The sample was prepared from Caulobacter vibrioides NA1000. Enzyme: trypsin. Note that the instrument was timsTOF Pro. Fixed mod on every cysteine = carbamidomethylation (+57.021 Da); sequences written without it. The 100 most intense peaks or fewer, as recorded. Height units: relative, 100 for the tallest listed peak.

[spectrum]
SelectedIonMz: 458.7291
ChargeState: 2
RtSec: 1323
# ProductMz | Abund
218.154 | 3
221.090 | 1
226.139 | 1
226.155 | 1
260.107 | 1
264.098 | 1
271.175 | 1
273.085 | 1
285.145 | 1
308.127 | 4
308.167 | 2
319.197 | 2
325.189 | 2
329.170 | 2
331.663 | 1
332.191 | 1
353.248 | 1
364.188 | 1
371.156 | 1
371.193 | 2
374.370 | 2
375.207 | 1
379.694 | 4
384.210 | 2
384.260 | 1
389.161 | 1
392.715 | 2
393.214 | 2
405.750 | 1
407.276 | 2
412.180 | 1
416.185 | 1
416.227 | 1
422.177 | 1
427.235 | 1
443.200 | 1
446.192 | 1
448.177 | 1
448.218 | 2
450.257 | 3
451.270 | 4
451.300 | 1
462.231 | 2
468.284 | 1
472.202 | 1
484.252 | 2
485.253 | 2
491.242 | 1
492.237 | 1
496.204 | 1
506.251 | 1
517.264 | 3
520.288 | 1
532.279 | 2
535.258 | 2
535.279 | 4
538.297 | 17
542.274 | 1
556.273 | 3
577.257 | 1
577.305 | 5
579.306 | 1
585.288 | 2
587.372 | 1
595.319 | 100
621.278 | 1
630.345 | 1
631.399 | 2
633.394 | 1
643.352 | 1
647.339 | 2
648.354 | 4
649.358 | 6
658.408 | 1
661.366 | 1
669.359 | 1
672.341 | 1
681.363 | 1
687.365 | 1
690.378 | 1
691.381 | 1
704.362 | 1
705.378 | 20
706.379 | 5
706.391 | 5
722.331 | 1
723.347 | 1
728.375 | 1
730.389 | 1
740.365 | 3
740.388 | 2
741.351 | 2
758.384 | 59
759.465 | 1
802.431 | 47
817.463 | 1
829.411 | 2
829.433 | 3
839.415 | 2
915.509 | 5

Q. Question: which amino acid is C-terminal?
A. That is arginine (R).

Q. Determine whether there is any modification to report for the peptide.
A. None to report.

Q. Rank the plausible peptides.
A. SAYGSYLR
Probability correct: 0.99

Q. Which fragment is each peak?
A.
  595.319 y5
  758.384 y6
  538.297 y4
  577.305 y5-H2O
  379.694 y6++
  451.270 y3
  740.365 y6-H2O
  741.351 y6-NH3
  829.411 y7
  271.175 y2-NH3
  221.090 int. YG
  364.188 int. SYL
  520.288 y4-H2O
  448.177 b5-H2O
Probable co-eluting peptide: LPGISETAK (2+), giving y3 319.197, b5 468.284, y6 648.354, y7 705.378, y8 802.431